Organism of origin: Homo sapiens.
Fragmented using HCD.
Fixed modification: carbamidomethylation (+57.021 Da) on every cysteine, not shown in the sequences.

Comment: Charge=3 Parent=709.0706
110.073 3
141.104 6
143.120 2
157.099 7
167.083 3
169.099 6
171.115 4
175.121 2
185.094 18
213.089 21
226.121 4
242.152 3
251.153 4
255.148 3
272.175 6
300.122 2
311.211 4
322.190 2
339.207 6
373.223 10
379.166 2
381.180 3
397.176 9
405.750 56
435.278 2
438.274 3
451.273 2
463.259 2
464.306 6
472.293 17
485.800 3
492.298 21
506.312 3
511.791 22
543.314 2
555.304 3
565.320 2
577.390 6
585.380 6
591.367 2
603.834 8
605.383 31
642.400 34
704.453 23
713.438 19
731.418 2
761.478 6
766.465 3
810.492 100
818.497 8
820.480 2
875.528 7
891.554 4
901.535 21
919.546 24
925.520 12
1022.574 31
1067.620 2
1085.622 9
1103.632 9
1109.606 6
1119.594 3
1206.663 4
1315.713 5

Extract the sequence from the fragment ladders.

A precursor at m/z 709.0706 with charge 3+ means a neutral mass of 2124.190 Da.

Beginning at water plus a proton (19.018), read the y ions from the C-terminus:
y1 175.121: +156.103 = R
y2 272.175: +97.054 = P
y3 373.223: +101.048 = T
y4 472.293: +99.070 = V
y5 585.380: +113.087 = L/I
y6 642.400: +57.020 = G
y7 713.438: +71.038 = A
y8 810.492: +97.054 = P
y9 925.520: +115.028 = D
y10 1022.574: +97.054 = P
y11 1109.606: +87.032 = S
y12 1206.663: +97.057 = P
Delta mass, final y ion to intact peptide (MH+): 918.53 = an open gap

b ions in order from the N-terminus, measured from a proton (1.007):
b2 171.115: +170.108 = tentatively A + V, or G + L/I, order unknown
b3 242.152: +71.037 = A
b5 492.298: +250.146 = tentatively H + L/I, order unknown
b6 605.383: +113.085 = L/I
b7 704.453: +99.070 = V
b8 761.478: +57.025 = G
b9 818.497: +57.019 = G
b10 919.546: +101.049 = T
b12 1103.632: +184.086 = tentatively P + S, order unknown
b14 1315.713: +212.081 = tentatively D + P, order unknown

Partial sequence: <gap 170.108>A<gap 250.146>LVGGTPSPDPAGLVTPR. Leu and Ile weigh the same, so both are written L.

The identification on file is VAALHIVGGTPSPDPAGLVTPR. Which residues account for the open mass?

170.108 Da is VA, whose residues add up to 170.106.
250.146 Da is LH, whose residues add up to 250.143.
Total: 2124.169 Da calculated, 2124.190 Da from the precursor.

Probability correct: 99%
Ion assignments:
  175.121 y1
  272.175 y2
  373.223 y3
  472.293 y4
  585.380 y5
  642.400 y6
  713.438 y7
  810.492 y8
  405.750 y8++
  925.520 y9
  463.259 y9++
  1022.574 y10
  511.791 y10++
  1109.606 y11
  555.304 y11++
  1206.663 y12
  603.834 y12++
  171.115 b2
  242.152 b3
  492.298 b5
  605.383 b6
  704.453 b7
  761.478 b8
  818.497 b9
  919.546 b10
  1103.632 b12
  1315.713 b14
  255.148 y2-NH3
  901.535 b10-H2O
  451.273 b10-H2O++
  1085.622 b12-H2O
  543.314 b12-H2O++
  143.120 a2
  464.306 a5
  577.390 a6
  891.554 a10
  141.104 internal PA-CO
  157.099 internal VG
  167.083 internal PS-H2O
  169.099 internal PA
  185.094 internal PS
  213.089 internal PD
  226.121 internal PAG
  251.153 internal LH
  300.122 internal SPD
  322.190 internal ALH
  339.207 internal PAGL
  381.180 internal PDPA
  397.176 internal PSPD
  435.278 internal ALHI
  438.274 internal PAGLV
  110.073 imm. H